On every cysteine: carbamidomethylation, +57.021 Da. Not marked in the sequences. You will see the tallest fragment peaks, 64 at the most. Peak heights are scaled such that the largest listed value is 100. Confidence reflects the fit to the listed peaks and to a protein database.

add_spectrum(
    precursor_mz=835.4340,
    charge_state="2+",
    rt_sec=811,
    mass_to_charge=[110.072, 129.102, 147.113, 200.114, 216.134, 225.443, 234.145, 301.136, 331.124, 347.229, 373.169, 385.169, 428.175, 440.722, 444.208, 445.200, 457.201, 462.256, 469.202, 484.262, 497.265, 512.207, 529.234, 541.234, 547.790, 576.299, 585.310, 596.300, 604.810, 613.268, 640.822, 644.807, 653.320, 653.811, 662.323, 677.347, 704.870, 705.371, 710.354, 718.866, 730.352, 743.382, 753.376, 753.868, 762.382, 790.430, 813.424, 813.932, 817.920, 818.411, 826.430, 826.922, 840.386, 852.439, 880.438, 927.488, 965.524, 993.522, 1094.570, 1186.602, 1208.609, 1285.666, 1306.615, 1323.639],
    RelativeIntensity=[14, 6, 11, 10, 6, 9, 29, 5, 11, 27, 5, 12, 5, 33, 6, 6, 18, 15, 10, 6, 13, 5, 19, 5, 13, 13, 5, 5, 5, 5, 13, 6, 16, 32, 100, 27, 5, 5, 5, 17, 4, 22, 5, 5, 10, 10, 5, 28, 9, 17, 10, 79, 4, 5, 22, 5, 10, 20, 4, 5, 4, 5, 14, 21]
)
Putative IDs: {"[Carbamyl]-RGQVTGTHLTNDISK": "moderate, 75%"}
Ions assigned:
y1 +K	147.113
y2 +S	234.145
y3 +I	347.229
y4 +D	462.256
y5 +N	576.299
y6 +T	677.347
y7 +L	790.430
y8 +H	927.488
y11 +TGT	1186.602
y12 +V	1285.666
b1 +[Carbamyl]-R	200.114
b4 +GQV	484.262
b5 +T	585.310
b7 +GT	743.382
b8 +H	880.438
b8^2	440.722
b9 +L	993.522
b9^2	497.265
b10 +T	1094.570
b10^2	547.790
b11 +N	1208.609
b11^2	604.810
b12 +D	1323.639
b12^2	662.323
b13^2 +I	718.866
b14^2 +S	762.382
y1-H2O	129.102
y2-H2O	216.134
b11-NH3^2	596.300
b12-NH3	1306.615
b12-H2O^2	653.320
b12-NH3^2	653.811
b13-NH3^2	710.354
b14-H2O^2	753.376
b14-NH3^2	753.868
a8	852.439
a9	965.524
p-H2O^2	826.430
p-NH3^2	826.922
int. TND	331.124
int. LTND	444.208
immonium H	110.072

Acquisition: The origin of the sample is Mus musculus. Conditions of this sample: strain: NIH3T3; material: cell lysate; extract: biotinylated 20(S)-hydroxycholesterol probe pulldown. Digested with trypsin. Fragmentation = HCD.